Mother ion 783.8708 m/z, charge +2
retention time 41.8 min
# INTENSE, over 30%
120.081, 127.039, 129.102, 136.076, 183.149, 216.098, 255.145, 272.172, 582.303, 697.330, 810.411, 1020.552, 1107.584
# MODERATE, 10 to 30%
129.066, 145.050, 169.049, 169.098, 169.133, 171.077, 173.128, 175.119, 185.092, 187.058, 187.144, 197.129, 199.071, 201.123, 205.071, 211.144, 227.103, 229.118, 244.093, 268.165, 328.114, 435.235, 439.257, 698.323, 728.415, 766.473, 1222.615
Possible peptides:
* TNEDSPIIDFYPR [90%]
Mods: none | Elemental formula: C70H103N17O24 | Calculated mass: 1565.7362 Da | Mass error: -5.8 ppm | Matched intensity: 69% | Cleavages seen: 10 of 12 | Source protein: 5'-3' exoribonuclease 1 (AA0117_g2795, A0A4Q4NPD8) | Protein positions: 613-625 | Observed mass: 1565.727 Da | Cleavage: one end was not made by the enzyme | Stretches of unproven order: T1-N2, P6-I7
Assigned peaks:
ion	m/z
imm F	120.08
imm Y	136.08
y1	175.12
internal PI-CO	183.15
internal SP	185.09
b2-NH3	199.07
internal ID-CO	201.12
internal PI	211.14
b2	216.10
internal ID	229.12
internal NE	244.09
y2-NH3	255.15
y2	272.17
b3-NH3	328.11
y3	435.24
internal PIID	439.26
y4	582.30
y5	697.33
y6	810.41
y8	1020.55
y9	1107.58
y10	1222.62

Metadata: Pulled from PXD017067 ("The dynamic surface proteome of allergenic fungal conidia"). Sample details: organism: Alternaria alternata; material: resting conidia. Cleaved with trypsin. Measurements were performed with Q Exactive as the instrument.